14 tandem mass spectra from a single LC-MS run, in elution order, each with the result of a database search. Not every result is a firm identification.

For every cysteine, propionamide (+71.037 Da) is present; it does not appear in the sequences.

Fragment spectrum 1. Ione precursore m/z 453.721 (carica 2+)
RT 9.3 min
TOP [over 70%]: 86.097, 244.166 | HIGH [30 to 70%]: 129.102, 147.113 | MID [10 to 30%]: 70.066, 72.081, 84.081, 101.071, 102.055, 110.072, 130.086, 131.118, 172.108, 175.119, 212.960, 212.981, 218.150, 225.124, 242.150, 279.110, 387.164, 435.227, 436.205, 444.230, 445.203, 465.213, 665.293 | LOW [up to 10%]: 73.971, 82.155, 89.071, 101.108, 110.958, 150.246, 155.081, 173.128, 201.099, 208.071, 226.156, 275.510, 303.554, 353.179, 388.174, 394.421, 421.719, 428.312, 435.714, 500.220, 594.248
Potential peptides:
- IQAESGCK: 75%
Interpreted peaks: {"K-NH3 immonium": 84.081, "L/I immonium": 86.097, "Q immonium": 101.071, "K immonium": 101.108, "E immonium": 102.055, "y1-H2O": 129.102, "y1-NH3": 130.086, "y1": 147.113, "b2-NH3": 225.124, "b2": 242.150, "y7-H2O 2+": 388.174, "y4": 465.213, "y6": 665.293}

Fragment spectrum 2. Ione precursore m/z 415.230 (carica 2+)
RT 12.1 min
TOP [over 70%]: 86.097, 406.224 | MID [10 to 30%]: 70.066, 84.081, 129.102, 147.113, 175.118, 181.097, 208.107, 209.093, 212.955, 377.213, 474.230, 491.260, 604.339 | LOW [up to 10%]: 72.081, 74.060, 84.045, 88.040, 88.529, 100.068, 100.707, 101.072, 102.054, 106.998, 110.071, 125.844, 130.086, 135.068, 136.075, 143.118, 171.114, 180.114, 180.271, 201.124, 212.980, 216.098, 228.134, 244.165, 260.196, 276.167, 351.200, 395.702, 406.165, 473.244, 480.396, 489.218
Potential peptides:
- QPLNTTR: 98%
PTMs: none | Order taken from the database: none
Interpreted peaks: {"P immonium": 70.066, "T immonium": 74.060, "Q-NH3 immonium": 84.045, "L/I immonium": 86.097, "a1": 101.072, "y1": 175.118, "b2-H2O": 208.107, "b2-NH3": 209.093, "NT internal": 216.098, "LN internal": 228.134, "y2": 276.167, "y6 2+": 351.200, "y3": 377.213, "p-H2O 2+": 406.224, "y4-H2O": 473.244, "y4-NH3": 474.230, "y4": 491.260, "y5": 604.339}

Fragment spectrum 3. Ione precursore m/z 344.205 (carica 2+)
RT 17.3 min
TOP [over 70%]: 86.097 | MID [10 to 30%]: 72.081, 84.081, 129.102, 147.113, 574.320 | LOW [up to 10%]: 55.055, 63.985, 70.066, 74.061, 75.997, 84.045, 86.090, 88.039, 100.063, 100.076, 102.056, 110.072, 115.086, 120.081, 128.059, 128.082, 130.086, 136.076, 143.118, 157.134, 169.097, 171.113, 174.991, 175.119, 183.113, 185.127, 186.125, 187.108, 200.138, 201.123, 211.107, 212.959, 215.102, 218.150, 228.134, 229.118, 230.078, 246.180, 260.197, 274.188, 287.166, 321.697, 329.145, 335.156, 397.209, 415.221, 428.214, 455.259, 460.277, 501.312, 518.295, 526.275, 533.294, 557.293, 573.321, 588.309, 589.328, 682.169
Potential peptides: no confident match

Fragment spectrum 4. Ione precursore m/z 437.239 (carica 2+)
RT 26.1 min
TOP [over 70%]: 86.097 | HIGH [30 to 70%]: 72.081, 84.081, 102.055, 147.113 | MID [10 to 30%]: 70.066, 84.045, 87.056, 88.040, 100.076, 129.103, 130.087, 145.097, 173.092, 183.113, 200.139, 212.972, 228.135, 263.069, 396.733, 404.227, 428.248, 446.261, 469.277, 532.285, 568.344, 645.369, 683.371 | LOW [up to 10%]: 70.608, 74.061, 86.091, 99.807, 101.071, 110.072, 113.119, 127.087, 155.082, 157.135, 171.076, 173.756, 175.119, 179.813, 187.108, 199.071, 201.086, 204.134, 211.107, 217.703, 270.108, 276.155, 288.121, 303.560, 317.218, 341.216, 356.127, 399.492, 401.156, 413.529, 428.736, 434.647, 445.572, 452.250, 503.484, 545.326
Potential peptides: not identified

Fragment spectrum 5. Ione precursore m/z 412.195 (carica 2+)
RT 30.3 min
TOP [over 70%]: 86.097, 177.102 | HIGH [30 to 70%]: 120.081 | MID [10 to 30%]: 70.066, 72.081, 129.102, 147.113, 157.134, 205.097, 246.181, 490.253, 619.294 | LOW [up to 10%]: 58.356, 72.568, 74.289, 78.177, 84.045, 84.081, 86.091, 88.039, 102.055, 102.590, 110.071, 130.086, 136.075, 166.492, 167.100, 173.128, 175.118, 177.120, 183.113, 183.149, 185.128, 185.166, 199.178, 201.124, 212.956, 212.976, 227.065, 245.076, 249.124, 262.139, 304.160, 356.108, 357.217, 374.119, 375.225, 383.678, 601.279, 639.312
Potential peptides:
- GFEDEVK: 98%
PTMs: none | Order taken from the database: G1-F2
Interpreted peaks: {"V immonium": 72.081, "E-H2O immonium": 84.045, "K-NH3 immonium": 84.081, "D immonium": 88.039, "E immonium": 102.055, "F immonium": 120.081, "y1-H2O": 129.102, "y1-NH3": 130.086, "y1": 147.113, "a2": 177.102, "b2": 205.097, "ED-H2O internal": 227.065, "ED internal": 245.076, "y2": 246.181, "EDE-H2O internal": 356.108, "y3-H2O": 357.217, "EDE internal": 374.119, "y3": 375.225, "y4": 490.253, "y5-H2O": 601.279, "y5": 619.294}

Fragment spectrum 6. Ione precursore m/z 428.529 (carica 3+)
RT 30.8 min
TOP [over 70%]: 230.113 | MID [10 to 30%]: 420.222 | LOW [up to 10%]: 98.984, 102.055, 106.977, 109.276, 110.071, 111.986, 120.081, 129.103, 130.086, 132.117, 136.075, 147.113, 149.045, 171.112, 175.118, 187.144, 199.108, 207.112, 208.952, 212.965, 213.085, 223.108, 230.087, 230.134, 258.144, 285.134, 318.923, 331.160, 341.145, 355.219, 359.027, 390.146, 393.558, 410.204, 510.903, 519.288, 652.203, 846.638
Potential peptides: no confident match

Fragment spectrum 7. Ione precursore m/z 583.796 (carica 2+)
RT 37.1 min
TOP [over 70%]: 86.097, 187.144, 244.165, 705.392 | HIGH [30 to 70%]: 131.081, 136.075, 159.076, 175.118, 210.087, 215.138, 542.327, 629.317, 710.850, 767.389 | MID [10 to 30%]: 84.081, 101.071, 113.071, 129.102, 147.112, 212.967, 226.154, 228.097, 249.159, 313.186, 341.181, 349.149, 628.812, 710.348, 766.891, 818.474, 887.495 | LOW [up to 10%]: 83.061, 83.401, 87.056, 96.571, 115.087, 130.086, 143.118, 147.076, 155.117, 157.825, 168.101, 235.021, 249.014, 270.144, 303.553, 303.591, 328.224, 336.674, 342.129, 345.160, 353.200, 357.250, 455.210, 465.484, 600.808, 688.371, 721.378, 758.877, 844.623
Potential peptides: unassigned

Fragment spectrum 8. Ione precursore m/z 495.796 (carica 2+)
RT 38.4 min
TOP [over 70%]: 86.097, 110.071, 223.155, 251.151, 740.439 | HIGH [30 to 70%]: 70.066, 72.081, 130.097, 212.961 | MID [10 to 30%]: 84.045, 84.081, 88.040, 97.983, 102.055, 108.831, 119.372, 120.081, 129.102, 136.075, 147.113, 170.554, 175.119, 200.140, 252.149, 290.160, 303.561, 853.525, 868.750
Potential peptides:
- HLLKHQSK: 50%
Interpreted peaks: {"Q-NH3 immonium": 84.045, "K-NH3 immonium": 84.081, "L/I immonium": 86.097, "H immonium": 110.071, "y1-H2O": 129.102, "y1": 147.113, "a2": 223.155, "b2": 251.151, "y6": 740.439, "y7": 853.525}

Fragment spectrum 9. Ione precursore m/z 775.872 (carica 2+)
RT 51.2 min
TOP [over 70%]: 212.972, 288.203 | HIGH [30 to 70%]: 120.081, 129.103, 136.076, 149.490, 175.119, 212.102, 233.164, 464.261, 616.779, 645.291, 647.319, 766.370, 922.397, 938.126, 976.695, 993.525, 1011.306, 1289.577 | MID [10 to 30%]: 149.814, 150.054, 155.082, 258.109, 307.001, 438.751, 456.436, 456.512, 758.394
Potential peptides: no reliable match

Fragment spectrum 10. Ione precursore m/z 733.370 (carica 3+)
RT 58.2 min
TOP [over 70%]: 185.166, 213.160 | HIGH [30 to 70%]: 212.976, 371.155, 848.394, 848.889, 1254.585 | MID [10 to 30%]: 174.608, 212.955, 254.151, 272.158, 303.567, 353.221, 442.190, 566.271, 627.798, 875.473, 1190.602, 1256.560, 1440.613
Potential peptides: not identified

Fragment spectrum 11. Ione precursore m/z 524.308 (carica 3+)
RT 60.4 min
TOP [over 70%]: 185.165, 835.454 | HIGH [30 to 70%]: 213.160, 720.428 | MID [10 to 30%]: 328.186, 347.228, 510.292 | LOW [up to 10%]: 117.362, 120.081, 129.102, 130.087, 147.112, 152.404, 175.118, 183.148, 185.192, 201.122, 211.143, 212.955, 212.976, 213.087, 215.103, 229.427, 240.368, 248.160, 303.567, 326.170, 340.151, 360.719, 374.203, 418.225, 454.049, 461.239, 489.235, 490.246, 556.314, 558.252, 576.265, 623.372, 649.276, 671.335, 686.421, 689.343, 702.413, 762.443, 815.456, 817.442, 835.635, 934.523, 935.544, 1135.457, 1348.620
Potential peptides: none found

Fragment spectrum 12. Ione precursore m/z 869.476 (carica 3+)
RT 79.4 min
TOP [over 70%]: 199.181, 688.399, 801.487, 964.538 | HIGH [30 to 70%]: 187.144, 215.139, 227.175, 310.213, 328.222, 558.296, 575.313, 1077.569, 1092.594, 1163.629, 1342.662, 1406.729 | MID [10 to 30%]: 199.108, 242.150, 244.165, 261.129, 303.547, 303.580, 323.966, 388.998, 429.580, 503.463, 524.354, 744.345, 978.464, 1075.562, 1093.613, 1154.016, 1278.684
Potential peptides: unassigned

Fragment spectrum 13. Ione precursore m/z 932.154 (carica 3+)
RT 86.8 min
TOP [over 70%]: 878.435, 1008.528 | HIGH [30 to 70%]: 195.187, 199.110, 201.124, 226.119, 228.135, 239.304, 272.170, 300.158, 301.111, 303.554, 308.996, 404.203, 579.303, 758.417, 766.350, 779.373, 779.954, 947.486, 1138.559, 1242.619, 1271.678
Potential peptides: no confident match

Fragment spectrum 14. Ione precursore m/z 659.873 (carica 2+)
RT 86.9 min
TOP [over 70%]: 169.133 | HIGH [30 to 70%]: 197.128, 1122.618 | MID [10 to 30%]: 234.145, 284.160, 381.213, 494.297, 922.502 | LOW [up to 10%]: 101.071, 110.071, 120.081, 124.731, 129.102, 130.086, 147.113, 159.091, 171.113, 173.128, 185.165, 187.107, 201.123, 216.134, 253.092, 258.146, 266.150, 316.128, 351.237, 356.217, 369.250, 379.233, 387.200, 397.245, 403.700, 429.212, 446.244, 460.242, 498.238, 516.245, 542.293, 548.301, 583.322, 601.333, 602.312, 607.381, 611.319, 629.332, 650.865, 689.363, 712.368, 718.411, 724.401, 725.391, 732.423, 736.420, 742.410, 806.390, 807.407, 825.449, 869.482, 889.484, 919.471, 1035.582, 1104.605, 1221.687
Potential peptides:
- PVSLWELLFSK: 90%
PTMs: none | Order taken from the database: none
Interpreted peaks: {"F immonium": 120.081, "y1-H2O": 129.102, "y1-NH3": 130.086, "y1": 147.113, "W immonium": 159.091, "a2": 169.133, "SL-CO internal": 173.128, "VS internal": 187.107, "b2": 197.128, "SL internal": 201.123, "y2-H2O": 216.134, "y2": 234.145, "b3-H2O": 266.150, "b3": 284.160, "WE internal": 316.128, "ELL internal": 356.217, "a4": 369.250, "b4-H2O": 379.233, "y3": 381.213, "SLW internal": 387.200, "b4": 397.245, "LWE internal": 429.212, "y4": 494.297, "SLWE internal": 516.245, "LWEL internal": 542.293, "b5": 583.322, "y5": 607.381, "p-H2O 2+": 650.865, "b6": 712.368, "y6-H2O": 718.411, "y6": 736.420, "b7": 825.449, "y7": 922.502, "y8": 1035.582, "y9-H2O": 1104.605, "y9": 1122.618, "y10": 1221.687}
Probable co-eluting peptide: VIHDHFGIVEGLM[Oxidation]TTVHAITATQK, charge 4, m/z 659.35; its peaks: y5 548.301, y7 732.423, b7 806.390, y8 869.482

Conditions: Origin (species): Bos taurus. Digestion of the proteins employed trypsin. Data were collected on Q Exactive HF.